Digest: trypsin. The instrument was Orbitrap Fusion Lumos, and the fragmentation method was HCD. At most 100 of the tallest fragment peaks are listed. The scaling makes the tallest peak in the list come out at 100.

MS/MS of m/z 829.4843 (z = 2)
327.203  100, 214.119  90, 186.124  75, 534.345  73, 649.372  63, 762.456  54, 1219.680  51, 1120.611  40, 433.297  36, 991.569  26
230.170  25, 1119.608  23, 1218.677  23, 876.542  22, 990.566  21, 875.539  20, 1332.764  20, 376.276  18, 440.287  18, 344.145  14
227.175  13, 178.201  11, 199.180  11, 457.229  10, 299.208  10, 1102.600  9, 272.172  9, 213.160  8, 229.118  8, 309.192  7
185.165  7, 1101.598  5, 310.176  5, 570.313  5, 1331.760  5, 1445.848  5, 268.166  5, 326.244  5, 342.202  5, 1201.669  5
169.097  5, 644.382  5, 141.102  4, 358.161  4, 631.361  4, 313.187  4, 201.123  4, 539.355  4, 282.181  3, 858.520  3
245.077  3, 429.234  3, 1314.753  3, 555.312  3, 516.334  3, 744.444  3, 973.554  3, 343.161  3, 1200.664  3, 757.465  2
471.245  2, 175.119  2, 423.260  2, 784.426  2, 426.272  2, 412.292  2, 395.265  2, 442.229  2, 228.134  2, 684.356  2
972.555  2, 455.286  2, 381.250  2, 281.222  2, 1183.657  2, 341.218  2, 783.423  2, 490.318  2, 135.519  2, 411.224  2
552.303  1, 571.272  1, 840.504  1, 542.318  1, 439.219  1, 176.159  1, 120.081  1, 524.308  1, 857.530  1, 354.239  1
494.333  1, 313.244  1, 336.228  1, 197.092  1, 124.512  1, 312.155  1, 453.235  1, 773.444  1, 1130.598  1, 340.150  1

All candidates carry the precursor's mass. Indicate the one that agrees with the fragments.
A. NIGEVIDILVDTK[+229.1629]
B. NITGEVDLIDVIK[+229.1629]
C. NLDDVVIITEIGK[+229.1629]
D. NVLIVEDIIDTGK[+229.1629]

D

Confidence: 99%
Fragment annotation:
mz,ion
185.165,internal-VL-CO
186.124,a2+
197.092,b2-NH3+
199.180,internal-LI-CO
201.123,internal-VE-CO
213.160,internal-VL
214.119,b2+
227.175,internal-LI
229.118,internal-VE
230.170,cleaved tag
245.077,internal-ED
299.208,a3+
309.192,b3-H2O+
310.176,b3-NH3+
326.244,internal-VLI
327.203,b3+
340.150,internal-EDI-H2O
342.202,internal-IVE
344.145,internal-VED
358.161,internal-EDI
376.276,y1+
412.292,a4+
423.260,b4-NH3+
433.297,y2+
440.287,b4+
455.286,internal-LIVE
457.229,internal-IVED
471.245,internal-EDII
516.334,y3-H2O+
534.345,y3+
539.355,b5+
631.361,y4-H2O+
649.372,y4+
744.444,y5-H2O+
762.456,y5+
783.423,b7+
857.530,y6-H2O+
858.520,y6-NH3+
875.539,y6+
876.542,y6+ M+1
972.555,y7-H2O+
990.566,y7+
991.569,y7+ M+1
1101.598,y8-H2O+
1119.608,y8+
1200.664,y9-H2O+
1218.677,y9+
1331.760,y10+